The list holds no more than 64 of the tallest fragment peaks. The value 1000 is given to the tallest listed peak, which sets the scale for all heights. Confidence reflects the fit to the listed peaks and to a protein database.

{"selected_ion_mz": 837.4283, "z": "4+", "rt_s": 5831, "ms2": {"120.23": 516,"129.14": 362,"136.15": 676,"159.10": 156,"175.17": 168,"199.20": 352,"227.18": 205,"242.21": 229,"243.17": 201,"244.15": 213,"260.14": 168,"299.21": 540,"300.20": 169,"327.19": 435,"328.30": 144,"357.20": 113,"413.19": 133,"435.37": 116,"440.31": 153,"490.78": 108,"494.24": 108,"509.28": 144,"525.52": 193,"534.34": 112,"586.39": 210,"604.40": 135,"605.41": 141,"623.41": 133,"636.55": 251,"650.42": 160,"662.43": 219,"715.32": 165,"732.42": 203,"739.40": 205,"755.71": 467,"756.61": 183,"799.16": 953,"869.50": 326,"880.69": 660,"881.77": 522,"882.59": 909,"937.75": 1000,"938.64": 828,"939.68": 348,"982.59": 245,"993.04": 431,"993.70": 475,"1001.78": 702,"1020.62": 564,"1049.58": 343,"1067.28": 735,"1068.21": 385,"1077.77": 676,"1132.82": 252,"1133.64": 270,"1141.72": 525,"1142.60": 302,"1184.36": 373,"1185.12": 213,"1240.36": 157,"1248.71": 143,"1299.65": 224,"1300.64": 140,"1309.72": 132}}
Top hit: YYIQNGIQSFMQNYSSIDVLLHQSRLTK
P(correct): 99%
Calculated monoisotopic mass: 3345.6816 Da | Bond coverage: 15 of 27 | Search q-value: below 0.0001 | Source protein: DNA-dependent protein kinase catalytic subunit (PRKDC, P78527) | Location: 3101-3128 | Organism: Homo sapiens | Precursor neutral mass: 3345.684 Da | Order taken from the database: Q4-G6, I7-Q8, S9-F10, S16-I17, D18-L20, S24-K28
Ion assignments: {"937.75": "y16^2+", "799.16": "y14^2+", "1067.28": "y18^2+", "1001.78": "y17^2+", "136.15": "imm. Y", "880.69": "y15^2+", "299.21": "a2", "120.23": "imm. F", "755.71": "y13^2+", "327.19": "b2", "1184.36": "y20^2+", "129.14": "y1-H2O", "1049.58": "b9-H2O", "869.50": "y7", "982.59": "y8", "586.39": "y5-H2O", "739.40": "b6", "732.42": "y6", "715.32": "y6-NH3", "440.31": "b3", "604.40": "y5", "1309.72": "y11", "435.37": "y7^2+"}

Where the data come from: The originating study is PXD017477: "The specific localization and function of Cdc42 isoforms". The sample was sourced from Homo sapiens. Recorded for this sample: strain: HEK; material: cell lysate; extract: GFP-Trap immunoprecipitation, on-bead trypsin/LysC digest; time: 2 days after transfection. Proteins were subjected to digestion with trypsin. The spectra come from Orbitrap Fusion, and fragmentation was by HCD. Low-resolution MS/MS; allow 0.5 m/z on fragment masses.